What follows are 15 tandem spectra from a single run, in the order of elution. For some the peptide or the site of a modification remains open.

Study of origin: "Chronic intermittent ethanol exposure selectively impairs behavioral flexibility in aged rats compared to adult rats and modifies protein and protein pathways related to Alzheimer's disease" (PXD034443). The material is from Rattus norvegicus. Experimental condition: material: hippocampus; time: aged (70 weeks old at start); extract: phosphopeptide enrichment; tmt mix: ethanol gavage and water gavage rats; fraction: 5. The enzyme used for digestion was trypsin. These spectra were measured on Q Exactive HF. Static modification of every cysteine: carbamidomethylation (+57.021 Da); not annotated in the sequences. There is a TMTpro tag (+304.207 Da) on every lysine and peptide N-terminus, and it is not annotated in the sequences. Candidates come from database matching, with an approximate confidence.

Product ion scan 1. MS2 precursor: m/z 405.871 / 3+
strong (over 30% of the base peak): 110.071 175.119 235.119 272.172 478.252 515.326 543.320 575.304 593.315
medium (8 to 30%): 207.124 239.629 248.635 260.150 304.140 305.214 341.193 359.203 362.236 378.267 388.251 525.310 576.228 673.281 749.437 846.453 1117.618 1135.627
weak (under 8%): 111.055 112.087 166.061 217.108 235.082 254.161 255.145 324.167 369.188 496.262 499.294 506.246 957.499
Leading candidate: THPHS[+79.9663]PR, near certain
Ions assigned:
mz,ion
110.071,imm(H)
112.087,imm(R-NH3)
175.119,y1
207.124,internal HP-CO
235.119,internal HP
239.629,y4-H3PO4^2+
254.161,y2-H2O
255.145,y2-NH3
272.172,y2
305.214,tag ion
341.193,y3-H3PO4
378.267,a1
478.252,y4-H3PO4
515.326,a2
525.310,b2-H2O
543.320,b2
575.304,y5-H3PO4
576.228,y4
673.281,y5
846.453,b5-H3PO4

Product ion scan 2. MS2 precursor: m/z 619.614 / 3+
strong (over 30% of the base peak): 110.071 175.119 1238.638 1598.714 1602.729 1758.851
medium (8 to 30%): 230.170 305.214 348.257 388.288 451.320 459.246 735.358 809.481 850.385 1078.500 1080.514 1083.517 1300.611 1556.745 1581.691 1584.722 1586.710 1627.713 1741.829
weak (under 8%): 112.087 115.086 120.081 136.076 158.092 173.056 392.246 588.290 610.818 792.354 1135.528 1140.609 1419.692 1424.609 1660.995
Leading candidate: SYS[+79.9663]ERDFEFHR, very likely; or SY[+79.9663]SERDFEFHR, long shot; or S[+79.9663]YSERDFEFHR, long shot
Ions assigned, taking the likeliest candidate:
mz,ion
110.071,imm(H)
112.087,imm(R-NH3)
120.081,imm(F)
136.076,imm(Y)
158.092,y1-NH3
175.119,y1
305.214,tag ion
392.246,b1
459.246,y3
588.290,y4
735.358,y5
850.385,y6
1135.528,y8
1300.611,b8-H3PO4

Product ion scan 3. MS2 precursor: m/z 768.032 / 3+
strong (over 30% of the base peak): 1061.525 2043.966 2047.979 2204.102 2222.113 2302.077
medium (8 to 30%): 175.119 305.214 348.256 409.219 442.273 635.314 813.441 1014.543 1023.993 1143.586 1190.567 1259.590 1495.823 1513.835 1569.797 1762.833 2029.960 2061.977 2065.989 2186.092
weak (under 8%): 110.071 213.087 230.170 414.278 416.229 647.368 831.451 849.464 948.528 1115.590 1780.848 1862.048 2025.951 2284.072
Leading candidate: HPSYRS[+79.9663]EPSLEPESFR, likely; or HPS[+79.9663]YRSEPSLEPESFR, long shot
Ions assigned, taking the likeliest candidate:
mz,ion
110.071,imm(H)
175.119,y1
305.214,tag ion
409.219,y3
414.278,a1
442.273,b1
635.314,y5
1014.543,b6-H3PO4
1061.525,y9
1143.586,b7-H3PO4
1190.567,y10
1259.590,y11-H3PO4
1569.797,b11-H3PO4
1762.833,y15-H3PO4
2302.077,p

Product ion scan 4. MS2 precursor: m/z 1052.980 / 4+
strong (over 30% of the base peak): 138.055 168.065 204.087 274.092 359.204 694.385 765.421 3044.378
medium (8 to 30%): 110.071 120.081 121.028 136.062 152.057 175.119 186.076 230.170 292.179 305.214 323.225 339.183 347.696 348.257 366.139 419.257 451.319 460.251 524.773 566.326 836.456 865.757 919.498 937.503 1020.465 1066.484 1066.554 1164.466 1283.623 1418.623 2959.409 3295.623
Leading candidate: NFQAATEPISNSENIHNGSLEQTEEPETSSHS[+79.9663]PSR, likely; or NFQAATEPISNSENIHNGSLEQTEEPETSS[+79.9663]HSPSR, long shot; or NFQAATEPISNSENIHNGSLEQTEEPETS[+79.9663]SHSPSR, long shot
Ions assigned, taking the likeliest candidate:
mz,ion
110.071,imm(H)
120.081,imm(F)
175.119,y1
305.214,tag ion
359.204,y3
419.257,b1
566.326,b2
694.385,b3
765.421,b4
836.456,b5
919.498,b6-H2O
937.503,b6
1066.484,y10-H3PO4
1066.554,b7
1164.466,y10

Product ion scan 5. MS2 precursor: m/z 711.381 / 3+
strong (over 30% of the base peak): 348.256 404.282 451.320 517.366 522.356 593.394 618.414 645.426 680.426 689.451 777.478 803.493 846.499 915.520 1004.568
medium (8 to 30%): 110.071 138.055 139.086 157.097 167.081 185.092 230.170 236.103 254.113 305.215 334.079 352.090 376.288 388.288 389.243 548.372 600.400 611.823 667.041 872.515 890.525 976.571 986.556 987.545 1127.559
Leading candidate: VLTANSNPSS[+79.9663]PSAAK, very likely; or VLTANSNPS[+79.9663]SPSAAK, long shot
Ions assigned, taking the likeliest candidate:
mz,ion
157.097,internal PS-CO
167.081,internal PS-H2O
185.092,internal PS
305.215,tag ion
334.079,internal PSS[+79.9663]-H2O
352.090,internal PSS[+79.9663]
376.288,a1
389.243,y5^2+
404.282,b1
451.320,y1
517.366,b2
522.356,y2
593.394,y3
600.400,b3-H2O
618.414,b3
680.426,y4
689.451,b4
777.478,y5
803.493,b5
846.499,y6-H3PO4
872.515,b6-H2O
890.525,b6
976.571,a7
986.556,b7-H2O
987.545,b7-NH3
1004.568,b7

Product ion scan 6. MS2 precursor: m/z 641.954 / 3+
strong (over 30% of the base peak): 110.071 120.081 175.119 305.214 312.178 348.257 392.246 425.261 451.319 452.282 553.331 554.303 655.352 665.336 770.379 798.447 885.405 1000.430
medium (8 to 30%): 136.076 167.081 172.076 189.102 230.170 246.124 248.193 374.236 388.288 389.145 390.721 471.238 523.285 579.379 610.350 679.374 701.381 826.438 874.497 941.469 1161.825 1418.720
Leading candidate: FTGS[+79.9663]FDDDTELHR, near certain
Ions assigned:
mz,ion
110.071,imm(H)
120.081,imm(F)
175.119,y1
305.214,tag ion
312.178,y2
425.261,y3
452.282,b1
553.331,b2
554.303,y4
610.350,b3
655.352,y5
679.374,b4-H3PO4
770.379,y6
826.438,b5-H3PO4
885.405,y7
941.469,b6-H3PO4
1000.430,y8

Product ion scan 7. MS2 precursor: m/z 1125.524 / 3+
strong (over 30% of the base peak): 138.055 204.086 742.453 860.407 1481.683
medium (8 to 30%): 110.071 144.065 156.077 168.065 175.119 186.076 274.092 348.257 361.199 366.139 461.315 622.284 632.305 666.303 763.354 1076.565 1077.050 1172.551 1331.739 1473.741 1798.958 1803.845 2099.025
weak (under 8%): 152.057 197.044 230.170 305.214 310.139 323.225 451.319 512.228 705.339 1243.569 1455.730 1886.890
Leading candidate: RPTT[+79.9663]PGPTPTT[+79.9663]PPQPPDPSQPPPGPMQH, long shot; or RPTT[+79.9663]PGPT[+79.9663]PTTPPQPPDPSQPPPGPMQH, long shot; or RPTTPGPT[+79.9663]PTT[+79.9663]PPQPPDPSQPPPGPMQH, long shot; or RPT[+79.9663]TPGPTPTT[+79.9663]PPQPPDPSQPPPGPMQH, long shot
Ions assigned, taking the likeliest candidate:
mz,ion
110.071,imm(H)
156.077,y1
305.214,tag ion
310.139,internal PPD
461.315,b1
512.228,y4
622.284,internal PPDPSQ
632.305,internal PPQPPD
666.303,y6
742.453,b4-H3PO4
763.354,y7
860.407,y8
1172.551,y11
1473.741,b11-H3PO4
1481.683,y14
1803.845,y17
1886.890,y18-H3PO4

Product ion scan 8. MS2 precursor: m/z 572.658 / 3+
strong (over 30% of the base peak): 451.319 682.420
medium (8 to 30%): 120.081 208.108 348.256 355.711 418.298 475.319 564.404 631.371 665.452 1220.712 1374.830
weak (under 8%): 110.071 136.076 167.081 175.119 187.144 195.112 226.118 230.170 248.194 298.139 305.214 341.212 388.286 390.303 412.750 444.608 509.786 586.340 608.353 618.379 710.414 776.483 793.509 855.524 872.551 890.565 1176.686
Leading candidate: LGSS[+79.9663]PPQTLK, very likely; or LGS[+79.9663]SPPQTLK, long shot
Ions assigned, taking the likeliest candidate:
mz,ion
305.214,tag ion
390.303,a1
418.298,b1
451.319,y1
475.319,b2
564.404,y2
631.371,b4-H3PO4
665.452,y3
776.483,y4-NH3
793.509,y4
872.551,y5-H2O
890.565,y5

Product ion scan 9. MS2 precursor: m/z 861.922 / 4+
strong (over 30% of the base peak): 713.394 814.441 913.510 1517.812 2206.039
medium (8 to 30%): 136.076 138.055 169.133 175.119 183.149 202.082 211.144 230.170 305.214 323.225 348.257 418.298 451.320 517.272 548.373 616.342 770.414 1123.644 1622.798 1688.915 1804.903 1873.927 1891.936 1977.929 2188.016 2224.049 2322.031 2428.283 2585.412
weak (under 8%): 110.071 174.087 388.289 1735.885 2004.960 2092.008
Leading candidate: NS[+79.9663]MSSLPTHSTTSSYQLDPLVTPVGPTSR, long shot; or NSMS[+79.9663]SLPTHSTTSSYQLDPLVTPVGPTSR, long shot; or NSMSS[+79.9663]LPTHSTTSSYQLDPLVTPVGPTSR, long shot; or NSMSSLPTHS[+79.9663]TTSSYQLDPLVTPVGPTSR, long shot
Ions assigned, taking the likeliest candidate:
mz,ion
110.071,imm(H)
136.076,imm(Y)
175.119,y1
183.149,internal LP-CO
211.144,internal LP
305.214,tag ion
517.272,y5
616.342,y6
713.394,y7
814.441,y8
913.510,y9
1123.644,y11
2224.049,b18-H3PO4
2322.031,b18

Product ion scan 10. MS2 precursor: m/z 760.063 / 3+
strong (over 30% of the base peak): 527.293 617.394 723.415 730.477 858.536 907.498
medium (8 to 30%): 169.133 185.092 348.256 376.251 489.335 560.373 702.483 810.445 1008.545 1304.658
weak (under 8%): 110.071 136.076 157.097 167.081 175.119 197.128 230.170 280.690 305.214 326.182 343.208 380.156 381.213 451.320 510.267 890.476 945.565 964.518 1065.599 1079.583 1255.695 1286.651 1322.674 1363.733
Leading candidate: ALAGLQSSS[+79.9663]ATPSPVPSPAR, toss-up; or ALAGLQSS[+79.9663]SATPSPVPSPAR, toss-up
Ions assigned, taking the likeliest candidate:
mz,ion
157.097,internal PS-CO
167.081,internal PS-H2O
169.133,internal PV-CO
175.119,y1
185.092,internal PS
197.128,internal PV
305.214,tag ion
326.182,y3-NH3
343.208,y3
348.256,a1
376.251,b1
381.213,internal PSPV
489.335,b2
510.267,y5-NH3
527.293,y5
560.373,b3
617.394,b4
702.483,a5
723.415,y7
730.477,b5
810.445,y8
858.536,b6
890.476,y9-NH3
907.498,y9
945.565,b7
1008.545,y10
1079.583,y11
1322.674,y14-H3PO4

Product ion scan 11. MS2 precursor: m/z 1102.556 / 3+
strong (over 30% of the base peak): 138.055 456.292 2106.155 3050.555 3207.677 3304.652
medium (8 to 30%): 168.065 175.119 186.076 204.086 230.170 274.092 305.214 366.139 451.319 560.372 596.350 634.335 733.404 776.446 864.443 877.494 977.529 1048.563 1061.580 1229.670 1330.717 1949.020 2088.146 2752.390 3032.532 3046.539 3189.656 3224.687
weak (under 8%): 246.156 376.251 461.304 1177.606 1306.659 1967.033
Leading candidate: AEEVMLAEENKNSGTSALEGT[+79.9663]PLAR, very likely
Ions assigned:
mz,ion
175.119,y1
246.156,y2
305.214,tag ion
376.251,b1
456.292,y4
596.350,y6-H3PO4
634.335,b3
733.404,b4
864.443,b5
977.529,b6
1048.563,b7
1177.606,b8
1306.659,b9
1949.020,b12-H2O
1967.033,b12
2752.390,b21-H3PO4

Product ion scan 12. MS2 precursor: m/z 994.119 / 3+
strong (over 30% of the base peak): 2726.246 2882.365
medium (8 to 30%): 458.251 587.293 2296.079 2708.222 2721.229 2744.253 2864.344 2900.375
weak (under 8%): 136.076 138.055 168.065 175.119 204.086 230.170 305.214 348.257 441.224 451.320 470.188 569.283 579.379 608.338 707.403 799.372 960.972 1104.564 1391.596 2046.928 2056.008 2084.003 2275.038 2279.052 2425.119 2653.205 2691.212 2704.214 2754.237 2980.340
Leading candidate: S[+79.9663]FSVERELQENNSNYPDEPWR, toss-up; or SFS[+79.9663]VERELQENNSNYPDEPWR, toss-up
Ions assigned, taking the likeliest candidate:
mz,ion
136.076,imm(Y)
175.119,y1
305.214,tag ion
441.224,y3-NH3
458.251,y3
569.283,y4-H2O
587.293,y4
608.338,b3-H3PO4
707.403,b4-H3PO4
799.372,y6
960.972,b14-H3PO4^2+
1391.596,y11
2046.928,y16
2084.003,b15-H3PO4
2275.038,y18
2296.079,b17-H3PO4
2425.119,b18-H3PO4
2980.340,p

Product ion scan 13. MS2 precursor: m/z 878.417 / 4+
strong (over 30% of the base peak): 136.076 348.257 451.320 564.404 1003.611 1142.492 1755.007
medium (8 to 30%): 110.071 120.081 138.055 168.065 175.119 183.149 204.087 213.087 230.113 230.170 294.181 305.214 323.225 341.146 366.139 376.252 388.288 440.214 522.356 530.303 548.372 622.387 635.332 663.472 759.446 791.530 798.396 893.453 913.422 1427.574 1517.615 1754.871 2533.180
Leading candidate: ASGDYDNDCTNPIT[+79.9663]PLCTQPDQVIK, likely; or ASGDYDNDCTNPITPLCT[+79.9663]QPDQVIK, long shot
Ions assigned, taking the likeliest candidate:
mz,ion
136.076,imm(Y)
213.087,internal PD
230.113,internal TQ
305.214,tag ion
341.146,internal QPD
348.257,a1
376.252,b1
440.214,internal PDQV
451.320,y1
564.404,y2
635.332,b4
663.472,y3
791.530,y4
798.396,b5
913.422,b6
1003.611,y6
1142.492,b8
1517.615,b11

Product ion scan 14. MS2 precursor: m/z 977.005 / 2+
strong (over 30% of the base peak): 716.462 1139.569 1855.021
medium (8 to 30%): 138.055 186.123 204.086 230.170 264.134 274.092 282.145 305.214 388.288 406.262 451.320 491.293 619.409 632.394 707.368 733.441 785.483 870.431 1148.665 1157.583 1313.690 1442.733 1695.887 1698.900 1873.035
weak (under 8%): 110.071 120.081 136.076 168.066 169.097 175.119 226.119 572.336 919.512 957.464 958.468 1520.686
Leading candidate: WTDYSLS[+79.9663]PPAK, near certain
Ions assigned:
mz,ion
136.076,imm(Y)
305.214,tag ion
451.320,y1
491.293,b1
619.409,y3
707.368,b3
716.462,y4
785.483,y5-H3PO4
870.431,b4
957.464,b5
958.468,b5 isotope
1139.569,b7-H3PO4
1148.665,y8-H3PO4

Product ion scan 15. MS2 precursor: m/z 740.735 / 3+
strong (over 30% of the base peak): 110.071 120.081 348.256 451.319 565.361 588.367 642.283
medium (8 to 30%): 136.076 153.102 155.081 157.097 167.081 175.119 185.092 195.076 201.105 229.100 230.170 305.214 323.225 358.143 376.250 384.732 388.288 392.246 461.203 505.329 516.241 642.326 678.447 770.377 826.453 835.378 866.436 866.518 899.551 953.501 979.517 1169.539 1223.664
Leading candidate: SLT[+79.9663]PTLPMESTLNK, near certain
Ions assigned:
mz,ion
305.214,tag ion
358.143,internal PME
392.246,b1
451.319,y1
505.329,b2
565.361,y2
588.367,b3-H3PO4
678.447,y3
866.436,b5-H2O
866.518,y5
899.551,b6-H3PO4
979.517,b6-H2O
1223.664,y8